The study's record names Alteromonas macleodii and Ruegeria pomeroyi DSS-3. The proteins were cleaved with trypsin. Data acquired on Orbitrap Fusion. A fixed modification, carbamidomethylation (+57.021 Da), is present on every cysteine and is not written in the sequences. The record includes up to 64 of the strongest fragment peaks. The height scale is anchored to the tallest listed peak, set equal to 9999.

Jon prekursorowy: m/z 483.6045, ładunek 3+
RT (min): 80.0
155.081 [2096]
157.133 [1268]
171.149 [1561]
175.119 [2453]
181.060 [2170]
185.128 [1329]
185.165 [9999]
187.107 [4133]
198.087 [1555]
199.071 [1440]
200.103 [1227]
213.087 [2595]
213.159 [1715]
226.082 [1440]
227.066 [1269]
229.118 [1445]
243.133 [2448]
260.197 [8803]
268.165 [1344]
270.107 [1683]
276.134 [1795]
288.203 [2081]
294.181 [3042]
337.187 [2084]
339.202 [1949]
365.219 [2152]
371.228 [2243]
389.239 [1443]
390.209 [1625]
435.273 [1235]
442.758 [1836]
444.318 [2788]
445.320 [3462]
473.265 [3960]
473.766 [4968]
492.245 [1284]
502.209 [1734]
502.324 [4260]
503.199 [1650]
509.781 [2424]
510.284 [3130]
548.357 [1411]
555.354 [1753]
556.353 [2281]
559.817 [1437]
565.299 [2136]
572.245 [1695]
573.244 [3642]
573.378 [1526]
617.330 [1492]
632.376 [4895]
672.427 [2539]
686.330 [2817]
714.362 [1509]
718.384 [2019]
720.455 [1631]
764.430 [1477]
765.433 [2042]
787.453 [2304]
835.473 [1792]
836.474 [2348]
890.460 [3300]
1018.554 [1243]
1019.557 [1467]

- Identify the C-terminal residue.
  Residue: lysine (K).

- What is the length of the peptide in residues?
  13 residues long.

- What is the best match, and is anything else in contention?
  TKYTAPDGIIELK [almost certain, 99%]

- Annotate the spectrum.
  * 260.20 = y2
* 365.22 = a3
* 371.23 = y3-H2O
* 389.24 = y3
* 442.76 = y8^2+
* 502.32 = y4
* 565.30 = b5
* 672.43 = y6
* 787.45 = y7

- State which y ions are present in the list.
  y2, y3, y4, y6, y7 and y8.

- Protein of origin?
  Aminotransferase (aspC-2, Q5LTZ6, Ruegeria pomeroyi), residues 62 to 74.

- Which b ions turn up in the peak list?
  b5.